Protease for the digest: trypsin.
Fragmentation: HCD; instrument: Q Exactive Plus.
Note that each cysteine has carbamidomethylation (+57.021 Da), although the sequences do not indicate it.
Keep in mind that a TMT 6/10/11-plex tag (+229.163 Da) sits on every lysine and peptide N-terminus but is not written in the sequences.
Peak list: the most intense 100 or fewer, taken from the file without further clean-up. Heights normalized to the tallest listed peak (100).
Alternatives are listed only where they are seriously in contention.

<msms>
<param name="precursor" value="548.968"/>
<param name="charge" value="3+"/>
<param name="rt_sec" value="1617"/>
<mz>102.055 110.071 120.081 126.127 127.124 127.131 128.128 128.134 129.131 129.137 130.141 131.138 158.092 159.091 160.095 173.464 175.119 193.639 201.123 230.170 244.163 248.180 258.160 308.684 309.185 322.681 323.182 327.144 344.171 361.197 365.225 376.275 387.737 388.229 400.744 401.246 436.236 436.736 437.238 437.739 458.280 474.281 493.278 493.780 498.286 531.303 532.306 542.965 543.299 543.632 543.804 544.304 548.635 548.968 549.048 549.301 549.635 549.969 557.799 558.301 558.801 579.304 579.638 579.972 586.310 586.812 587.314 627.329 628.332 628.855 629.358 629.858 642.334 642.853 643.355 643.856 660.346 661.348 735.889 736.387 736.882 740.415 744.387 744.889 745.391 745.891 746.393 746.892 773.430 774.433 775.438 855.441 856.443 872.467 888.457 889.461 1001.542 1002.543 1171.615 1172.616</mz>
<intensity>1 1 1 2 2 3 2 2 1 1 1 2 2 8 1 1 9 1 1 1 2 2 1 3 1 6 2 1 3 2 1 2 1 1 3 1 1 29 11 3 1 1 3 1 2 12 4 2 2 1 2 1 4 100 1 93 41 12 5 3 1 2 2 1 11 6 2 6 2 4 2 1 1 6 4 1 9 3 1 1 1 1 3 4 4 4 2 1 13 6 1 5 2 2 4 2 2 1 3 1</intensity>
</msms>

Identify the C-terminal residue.
That is arginine (R).

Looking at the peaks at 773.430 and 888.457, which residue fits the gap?
The interval measures 115.027 and matches aspartate (D), residue mass 115.027.

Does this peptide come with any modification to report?
No, nothing to report.

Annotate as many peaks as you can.
y1 +R at 175.119, y2 +W at 361.197, y3 +L at 474.281, y4 +G at 531.303, y5 +E at 660.346, y6 +L at 773.430, y7 +D at 888.457, y8 +L at 1001.542, b1^2 +R at 193.639, b2^2 +E at 258.160, b3^2 +E at 322.681, b5 +LD at 872.467, b5^2 at 436.736, b6^2 +L at 493.278, b7^2 +E at 557.799, b8 +G at 1171.615, b8^2 at 586.310, b9^2 +L at 642.853, b10^2 +W at 735.889, y1-NH3 at 158.092, y2-NH3 at 344.171, y5-H2O at 642.334, b2-NH3 at 498.286, b3-NH3 at 627.329, b4-NH3 at 740.415, b5-NH3 at 855.441, precursor-H2O^3 at 542.965, precursor^3 at 548.968, imm E at 102.055, imm W at 159.091, tag ion at 230.170, reporter ion at 126.127, reporter ion at 127.124, reporter ion at 127.131, reporter ion at 128.128, reporter ion at 128.134, reporter ion at 129.131, reporter ion at 129.137, reporter ion at 130.141, reporter ion at 131.138, imm W 13C at 160.095, b3^2 13C at 323.182, b5^2 13C at 437.238, b5^2 13C2 at 437.739, b6^2 13C at 493.780, y4 13C at 532.306, precursor-H2O^3 13C at 543.299, precursor-H2O^3 13C2 at 543.632, precursor^3 13C at 549.301, precursor^3 13C2 at 549.635, precursor^3 13C3 at 549.969, b7^2 13C at 558.301, b7^2 13C2 at 558.801, b8^2 13C at 586.812, b8^2 13C2 at 587.314, b3-NH3 13C at 628.332, b9^2 13C at 643.355, b9^2 13C2 at 643.856, y5 13C at 661.348, b10^2 13C at 736.387, y6 13C at 774.433, y6 13C2 at 775.438, b5-NH3 13C at 856.443, y7 13C at 889.461, y8 13C at 1002.543, b8 13C at 1172.616

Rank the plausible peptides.
REELDLEGLWR, very high